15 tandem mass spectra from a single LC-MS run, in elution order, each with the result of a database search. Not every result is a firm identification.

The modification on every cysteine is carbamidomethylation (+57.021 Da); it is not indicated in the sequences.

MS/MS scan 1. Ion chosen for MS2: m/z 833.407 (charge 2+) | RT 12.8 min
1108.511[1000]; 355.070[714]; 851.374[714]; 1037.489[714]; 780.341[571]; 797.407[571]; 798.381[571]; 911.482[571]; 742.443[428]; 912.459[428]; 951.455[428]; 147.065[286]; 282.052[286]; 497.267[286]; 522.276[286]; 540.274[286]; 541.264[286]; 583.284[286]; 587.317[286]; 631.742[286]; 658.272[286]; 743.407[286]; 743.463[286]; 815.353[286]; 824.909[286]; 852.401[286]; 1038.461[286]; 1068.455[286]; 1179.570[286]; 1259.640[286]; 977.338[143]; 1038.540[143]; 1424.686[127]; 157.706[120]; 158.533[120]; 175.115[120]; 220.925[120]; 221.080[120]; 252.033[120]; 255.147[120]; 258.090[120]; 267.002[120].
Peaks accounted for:
y1: 175.12
y7: 780.34
y8: 851.37
y10: 1037.49
y11: 1108.51
y12: 1179.57
b6-H2O: 540.27
b6-NH3: 541.26
b9-H2O: 797.41
b9-NH3: 798.38
Call: TLANSAASVASSTDNTR
Posterior probability: 0.90
Could also be: none
Modified residues: none
Monoisotopic mass: 1664.7966 Da
Backbone bonds with an ion: 6 of 16

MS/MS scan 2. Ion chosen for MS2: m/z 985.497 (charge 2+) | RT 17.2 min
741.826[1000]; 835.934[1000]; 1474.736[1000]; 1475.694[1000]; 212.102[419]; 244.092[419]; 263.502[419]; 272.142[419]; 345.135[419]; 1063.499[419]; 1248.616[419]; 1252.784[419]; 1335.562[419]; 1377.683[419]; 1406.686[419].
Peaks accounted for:
y11: 1248.62
y12: 1377.68
y13: 1474.74
y15²⁺: 835.93
Call: VAEPVPEWNDTTVAGEKK
Posterior probability: 0.60
Could also be: none

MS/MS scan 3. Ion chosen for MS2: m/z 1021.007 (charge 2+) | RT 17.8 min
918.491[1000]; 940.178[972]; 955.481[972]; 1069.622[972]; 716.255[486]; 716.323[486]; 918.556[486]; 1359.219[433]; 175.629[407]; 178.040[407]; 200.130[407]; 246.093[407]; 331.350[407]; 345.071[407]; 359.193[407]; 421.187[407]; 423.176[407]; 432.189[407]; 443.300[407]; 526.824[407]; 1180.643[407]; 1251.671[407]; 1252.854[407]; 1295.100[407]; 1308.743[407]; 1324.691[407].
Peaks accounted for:
y4: 443.30
y8: 918.49
y10: 1180.64
y11: 1251.67
y18²⁺: 955.48
b2: 246.09
int LTGS: 359.19
Call: MNLTGSEGAYVPYNTAKPK
Posterior probability: 0.90
Could also be: none
Modified residues: none
Monoisotopic mass: 2039.9986 Da
Backbone bonds with an ion: 6 of 18

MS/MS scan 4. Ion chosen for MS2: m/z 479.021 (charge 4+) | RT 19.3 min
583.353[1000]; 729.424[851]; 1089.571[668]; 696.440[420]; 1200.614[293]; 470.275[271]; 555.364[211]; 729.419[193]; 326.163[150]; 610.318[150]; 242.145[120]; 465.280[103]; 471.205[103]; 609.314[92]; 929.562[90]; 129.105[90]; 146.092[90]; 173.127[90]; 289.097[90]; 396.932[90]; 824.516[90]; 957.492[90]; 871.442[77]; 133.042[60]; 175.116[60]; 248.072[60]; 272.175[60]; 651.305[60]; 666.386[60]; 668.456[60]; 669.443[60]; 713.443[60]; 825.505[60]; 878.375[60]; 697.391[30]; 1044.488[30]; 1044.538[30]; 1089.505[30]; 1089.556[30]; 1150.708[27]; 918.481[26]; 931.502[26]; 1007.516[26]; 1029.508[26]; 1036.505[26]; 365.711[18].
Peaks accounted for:
y1: 175.12
y6: 729.42
y8²⁺: 465.28
y9: 1089.57
y10²⁺: 609.31
b4: 470.28
b5: 583.35
b6: 696.44
y10-NH3: 1200.61
a5: 555.36
int CS: 248.07
int QC: 289.10
imm(C(cam)): 133.04
Call: AREILIQCSLPSIKER
Posterior probability: 0.90
Could also be: none
Modified residues: only the fixed ones
Monoisotopic mass: 1912.0564 Da
Backbone bonds with an ion: 7 of 15

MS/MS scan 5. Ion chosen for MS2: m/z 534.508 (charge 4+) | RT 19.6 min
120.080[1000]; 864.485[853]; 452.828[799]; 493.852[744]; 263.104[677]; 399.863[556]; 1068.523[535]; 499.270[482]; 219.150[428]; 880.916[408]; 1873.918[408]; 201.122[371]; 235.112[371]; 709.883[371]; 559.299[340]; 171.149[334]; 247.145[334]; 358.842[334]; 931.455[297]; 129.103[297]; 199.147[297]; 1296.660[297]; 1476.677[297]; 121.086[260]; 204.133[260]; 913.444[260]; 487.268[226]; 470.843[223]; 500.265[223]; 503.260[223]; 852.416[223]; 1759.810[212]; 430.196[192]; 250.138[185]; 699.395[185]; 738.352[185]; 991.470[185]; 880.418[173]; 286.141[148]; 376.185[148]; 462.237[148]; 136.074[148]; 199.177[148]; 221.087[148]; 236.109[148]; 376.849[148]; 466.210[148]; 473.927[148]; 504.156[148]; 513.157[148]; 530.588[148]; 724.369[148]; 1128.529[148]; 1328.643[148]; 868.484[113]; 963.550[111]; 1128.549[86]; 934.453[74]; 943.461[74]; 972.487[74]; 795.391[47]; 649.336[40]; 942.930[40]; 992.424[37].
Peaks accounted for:
y2: 204.13
y9: 934.45
y10: 991.47
y11: 1128.53
y11³⁺: 376.85
y13: 1328.64
y14²⁺: 738.35
y17: 1759.81
y17²⁺: 880.42
b2: 263.10
b3: 376.19
y1-H2O: 129.10
a2: 235.11
int DLG: 286.14
imm(F): 120.08
Call: FDLGNLM(+15.99)SLHGEGASEEKGK
Posterior probability: 0.90
Could also be: none
Modified residues: oxidation on M7
Monoisotopic mass: 2134.0001 Da
Backbone bonds with an ion: 8 of 19

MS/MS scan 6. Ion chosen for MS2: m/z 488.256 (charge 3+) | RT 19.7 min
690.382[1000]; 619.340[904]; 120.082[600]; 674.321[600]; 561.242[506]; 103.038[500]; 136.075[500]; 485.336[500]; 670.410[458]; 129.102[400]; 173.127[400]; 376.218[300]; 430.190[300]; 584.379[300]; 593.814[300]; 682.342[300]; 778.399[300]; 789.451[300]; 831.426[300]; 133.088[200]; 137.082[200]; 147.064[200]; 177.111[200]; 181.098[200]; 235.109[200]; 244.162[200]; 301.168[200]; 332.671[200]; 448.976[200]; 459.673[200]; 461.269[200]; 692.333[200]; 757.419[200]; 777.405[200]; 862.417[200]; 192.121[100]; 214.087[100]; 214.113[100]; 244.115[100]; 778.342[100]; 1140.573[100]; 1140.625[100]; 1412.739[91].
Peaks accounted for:
y4: 461.27
y6: 619.34
y7: 690.38
y8: 789.45
b4: 430.19
b5: 561.24
b6: 674.32
y1-H2O: 129.10
y6-H2O²⁺: 301.17
Call: QSDVMIVAGTVTNK
Posterior probability: 0.90
Could also be: none
Modified residues: none
Monoisotopic mass: 1461.7497 Da
Backbone bonds with an ion: 6 of 13

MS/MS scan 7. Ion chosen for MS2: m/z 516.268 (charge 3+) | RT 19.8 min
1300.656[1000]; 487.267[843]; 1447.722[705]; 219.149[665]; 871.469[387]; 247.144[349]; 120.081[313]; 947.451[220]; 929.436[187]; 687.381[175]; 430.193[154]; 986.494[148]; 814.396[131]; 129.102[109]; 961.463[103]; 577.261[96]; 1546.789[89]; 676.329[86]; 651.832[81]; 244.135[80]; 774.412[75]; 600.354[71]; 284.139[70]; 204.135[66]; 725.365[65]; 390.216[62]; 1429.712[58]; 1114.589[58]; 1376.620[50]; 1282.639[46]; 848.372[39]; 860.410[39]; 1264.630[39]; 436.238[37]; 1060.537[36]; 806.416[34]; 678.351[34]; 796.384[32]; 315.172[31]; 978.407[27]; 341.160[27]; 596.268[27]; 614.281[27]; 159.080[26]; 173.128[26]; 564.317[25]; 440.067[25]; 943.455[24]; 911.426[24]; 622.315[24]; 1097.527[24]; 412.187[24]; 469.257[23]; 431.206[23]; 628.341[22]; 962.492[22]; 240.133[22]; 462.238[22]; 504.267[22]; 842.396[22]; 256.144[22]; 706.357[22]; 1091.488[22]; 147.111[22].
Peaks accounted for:
y1: 147.11
y2: 204.14
y3: 390.22
y4: 487.27
y4²⁺: 244.14
y5: 600.35
y6: 687.38
y7: 774.41
y8: 871.47
y8²⁺: 436.24
y9: 986.49
y10: 1114.59
y11²⁺: 622.32
y12: 1300.66
y13: 1447.72
b2: 247.14
b6: 676.33
b8: 860.41
b9: 947.45
b10: 1060.54
y1-H2O: 129.10
y4-H2O: 469.26
y12-H2O: 1282.64
y13-H2O: 1429.71
b8-H2O: 842.40
b9-H2O: 929.44
a2: 219.15
prec: 1546.79
int PW-CO: 256.14
int PW: 284.14
int PWG: 341.16
int GEKD: 430.19
int FGEK: 462.24
imm(F): 120.08
Call: VFGEKDPSSIPWGK
Posterior probability: 0.99
Could also be: none
Modified residues: none
Monoisotopic mass: 1545.7827 Da
Backbone bonds with an ion: 13 of 13

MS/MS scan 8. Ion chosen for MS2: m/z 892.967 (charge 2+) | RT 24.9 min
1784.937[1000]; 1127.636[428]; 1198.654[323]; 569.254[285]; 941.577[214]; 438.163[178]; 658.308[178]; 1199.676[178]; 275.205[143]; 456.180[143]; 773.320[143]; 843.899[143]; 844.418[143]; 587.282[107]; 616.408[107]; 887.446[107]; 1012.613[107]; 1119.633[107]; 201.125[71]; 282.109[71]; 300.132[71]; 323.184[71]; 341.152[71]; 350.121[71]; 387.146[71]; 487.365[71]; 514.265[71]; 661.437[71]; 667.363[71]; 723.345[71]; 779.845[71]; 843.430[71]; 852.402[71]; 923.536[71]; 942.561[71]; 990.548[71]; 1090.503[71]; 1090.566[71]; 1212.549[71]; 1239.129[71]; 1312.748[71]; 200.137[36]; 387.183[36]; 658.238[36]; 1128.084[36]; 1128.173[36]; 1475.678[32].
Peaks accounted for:
y2: 275.21
y4: 487.37
y5: 616.41
y8: 941.58
y9: 1012.61
y10: 1127.64
y11: 1198.65
b4: 387.15
b6: 587.28
b7: 658.31
b8: 773.32
b3-H2O: 282.11
b5-H2O: 456.18
b6-H2O: 569.25
prec: 1784.94
Call: (-17.03)-QSTSSLADAPVEELVKK
Posterior probability: 0.99
Could also be: none
Modified residues: cyclisation to pyroglutamate on the N-terminus
Monoisotopic mass: 1783.9204 Da
Backbone bonds with an ion: 8 of 16

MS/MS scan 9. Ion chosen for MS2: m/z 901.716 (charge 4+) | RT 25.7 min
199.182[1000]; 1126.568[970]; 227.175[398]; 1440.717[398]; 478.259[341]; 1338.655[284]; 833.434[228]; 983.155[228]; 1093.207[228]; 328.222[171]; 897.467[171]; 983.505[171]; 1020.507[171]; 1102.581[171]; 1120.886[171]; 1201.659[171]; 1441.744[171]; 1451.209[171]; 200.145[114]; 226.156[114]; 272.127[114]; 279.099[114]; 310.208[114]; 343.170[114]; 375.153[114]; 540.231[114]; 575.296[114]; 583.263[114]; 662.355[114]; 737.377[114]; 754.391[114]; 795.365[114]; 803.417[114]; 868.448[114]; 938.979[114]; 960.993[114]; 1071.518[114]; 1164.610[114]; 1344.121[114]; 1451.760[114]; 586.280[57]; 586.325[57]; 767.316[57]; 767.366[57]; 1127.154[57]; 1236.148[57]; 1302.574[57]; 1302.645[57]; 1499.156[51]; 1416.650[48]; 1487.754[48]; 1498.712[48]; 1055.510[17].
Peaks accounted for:
y4: 478.26
y7: 868.45
y12: 1440.72
y14²⁺: 833.43
y16²⁺: 938.98
y17²⁺: 1020.51
y25³⁺: 983.16
y29³⁺: 1126.57
b2: 227.18
b3: 328.22
b20³⁺: 754.39
b3-H2O: 310.21
b17-H2O²⁺: 960.99
a2: 199.18
prec-NH3⁴⁺: 897.47
int PK: 226.16
Call: IITLTDPERPEIADYPNPKPEFAQFKDPYAK
Posterior probability: 0.90
Could also be: none
Modified residues: none
Monoisotopic mass: 3602.8297 Da
Backbone bonds with an ion: 10 of 30

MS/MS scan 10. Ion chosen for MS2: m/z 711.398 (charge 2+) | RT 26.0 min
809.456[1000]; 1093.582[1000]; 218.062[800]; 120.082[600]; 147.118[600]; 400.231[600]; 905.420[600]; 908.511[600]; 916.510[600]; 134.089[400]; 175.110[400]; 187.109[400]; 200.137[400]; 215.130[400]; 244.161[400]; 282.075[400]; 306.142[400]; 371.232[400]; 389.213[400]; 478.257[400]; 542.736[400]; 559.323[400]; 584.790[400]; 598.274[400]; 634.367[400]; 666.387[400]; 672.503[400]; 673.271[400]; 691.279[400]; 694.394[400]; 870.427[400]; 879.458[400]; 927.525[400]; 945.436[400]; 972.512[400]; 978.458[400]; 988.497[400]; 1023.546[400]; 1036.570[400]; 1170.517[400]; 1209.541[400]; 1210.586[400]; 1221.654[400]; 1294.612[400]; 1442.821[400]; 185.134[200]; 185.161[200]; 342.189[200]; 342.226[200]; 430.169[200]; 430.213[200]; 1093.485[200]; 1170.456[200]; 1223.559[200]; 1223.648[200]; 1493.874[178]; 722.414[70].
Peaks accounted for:
y3: 400.23
y9: 1036.57
y10: 1093.58
y11: 1221.65
b6: 634.37
imm(F): 120.08
Call: SLKGTFAGLFQPR
Posterior probability: 0.90
Could also be: none
Modified residues: none
Monoisotopic mass: 1420.7827 Da
Backbone bonds with an ion: 5 of 12

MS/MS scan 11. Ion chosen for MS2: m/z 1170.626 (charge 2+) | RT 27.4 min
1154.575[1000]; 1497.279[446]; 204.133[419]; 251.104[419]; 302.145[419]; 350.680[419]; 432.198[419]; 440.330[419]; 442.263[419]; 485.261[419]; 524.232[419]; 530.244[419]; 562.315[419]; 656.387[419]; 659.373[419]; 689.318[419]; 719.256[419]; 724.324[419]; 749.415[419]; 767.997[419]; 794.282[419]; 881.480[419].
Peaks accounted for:
y6: 659.37
b4: 442.26
b6: 656.39
Call: VKDVITNYYTAVINSNTSIPK
Posterior probability: 0.60
Could also be: none

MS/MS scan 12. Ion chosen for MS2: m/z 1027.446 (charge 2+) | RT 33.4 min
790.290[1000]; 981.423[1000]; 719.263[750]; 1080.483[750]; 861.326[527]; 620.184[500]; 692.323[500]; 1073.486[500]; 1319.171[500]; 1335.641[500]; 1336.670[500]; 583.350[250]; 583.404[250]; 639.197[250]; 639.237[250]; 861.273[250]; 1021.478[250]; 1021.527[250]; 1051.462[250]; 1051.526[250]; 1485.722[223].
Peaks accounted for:
y9: 981.42
y10: 1080.48
y13: 1335.64
b5: 620.18
b6: 719.26
b7: 790.29
b8: 861.33
b10: 1073.49
Call: (+42.01)-M(+15.99)DGEEVAALVIDNGSGMCK
Posterior probability: 0.90
Could also be: none
Modified residues: acetylation on the N-terminus and oxidation on M1
Monoisotopic mass: 2052.8802 Da
Backbone bonds with an ion: 6 of 18

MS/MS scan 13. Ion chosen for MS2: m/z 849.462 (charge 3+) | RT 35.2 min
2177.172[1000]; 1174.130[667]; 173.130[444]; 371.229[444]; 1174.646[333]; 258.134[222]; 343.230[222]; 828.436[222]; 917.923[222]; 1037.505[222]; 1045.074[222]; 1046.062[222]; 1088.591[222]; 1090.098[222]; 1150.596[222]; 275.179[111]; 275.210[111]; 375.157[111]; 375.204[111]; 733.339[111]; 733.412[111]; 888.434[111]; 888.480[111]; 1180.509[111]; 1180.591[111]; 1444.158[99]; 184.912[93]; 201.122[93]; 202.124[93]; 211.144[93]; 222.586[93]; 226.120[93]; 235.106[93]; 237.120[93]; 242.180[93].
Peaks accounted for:
y2: 275.21
y18²⁺: 1045.07
y19²⁺: 1088.59
b2: 201.12
b4: 371.23
b16²⁺: 828.44
a2: 173.13
int NFI: 375.20
Call: SIGISPEISINSAKEEIENFIKK
Posterior probability: 0.60
Could also be: none

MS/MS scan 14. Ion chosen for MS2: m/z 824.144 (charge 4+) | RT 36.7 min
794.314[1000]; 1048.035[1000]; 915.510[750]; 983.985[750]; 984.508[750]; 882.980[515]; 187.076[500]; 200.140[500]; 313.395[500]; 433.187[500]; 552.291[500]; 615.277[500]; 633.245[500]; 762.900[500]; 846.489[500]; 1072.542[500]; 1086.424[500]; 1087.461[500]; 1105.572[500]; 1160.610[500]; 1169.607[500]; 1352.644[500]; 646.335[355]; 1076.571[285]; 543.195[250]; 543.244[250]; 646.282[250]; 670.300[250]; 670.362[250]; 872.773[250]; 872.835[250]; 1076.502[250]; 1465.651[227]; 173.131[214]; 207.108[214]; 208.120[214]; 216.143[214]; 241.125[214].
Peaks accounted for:
y8: 846.49
y15²⁺: 882.98
y17²⁺: 983.99
y19²⁺: 1048.04
b7: 794.31
b9: 1086.42
Call: CPSAQSYYELGASDLEFRFPEPGFLEGVK
Posterior probability: 0.60
Could also be: none

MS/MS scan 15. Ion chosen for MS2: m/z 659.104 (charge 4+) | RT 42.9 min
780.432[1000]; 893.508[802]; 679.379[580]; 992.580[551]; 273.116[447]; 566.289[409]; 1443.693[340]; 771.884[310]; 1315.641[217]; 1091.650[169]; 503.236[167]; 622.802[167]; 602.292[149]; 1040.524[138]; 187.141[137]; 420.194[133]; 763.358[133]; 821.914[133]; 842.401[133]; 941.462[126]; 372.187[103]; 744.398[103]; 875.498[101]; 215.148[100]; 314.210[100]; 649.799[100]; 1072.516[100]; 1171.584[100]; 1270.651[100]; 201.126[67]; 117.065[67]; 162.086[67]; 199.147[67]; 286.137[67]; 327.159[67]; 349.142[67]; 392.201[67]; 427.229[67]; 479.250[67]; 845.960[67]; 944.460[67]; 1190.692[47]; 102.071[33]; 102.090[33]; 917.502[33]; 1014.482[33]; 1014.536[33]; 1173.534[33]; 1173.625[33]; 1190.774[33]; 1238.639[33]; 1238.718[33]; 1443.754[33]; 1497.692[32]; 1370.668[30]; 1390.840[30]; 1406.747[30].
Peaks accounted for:
y5: 566.29
y6: 679.38
y7: 780.43
y8: 893.51
y9: 992.58
y10: 1091.65
y11: 1190.69
b3: 273.12
b4: 372.19
b5: 503.24
b6: 602.29
b11: 1173.53
b12²⁺: 622.80
b13: 1315.64
b14: 1443.69
b15²⁺: 771.88
y2-NH3: 201.13
y8-H2O: 875.50
b13-NH3²⁺: 649.80
b15-NH3²⁺: 763.36
a2: 117.07
int VIT: 314.21
Call: SGQVMVDKVDNAAQVVVITLSNFAK
Posterior probability: 0.99
Could also be: none
Modified residues: none
Monoisotopic mass: 2632.3894 Da
Backbone bonds with an ion: 14 of 24

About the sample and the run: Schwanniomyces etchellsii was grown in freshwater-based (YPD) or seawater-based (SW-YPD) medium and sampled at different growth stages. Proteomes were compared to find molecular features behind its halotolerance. Sample conditions: organism: Schwanniomyces etchellsii; strain: CECT 11406; material: yeast cells. Digestion protease: trypsin. Instrument = TripleTOF 6600+.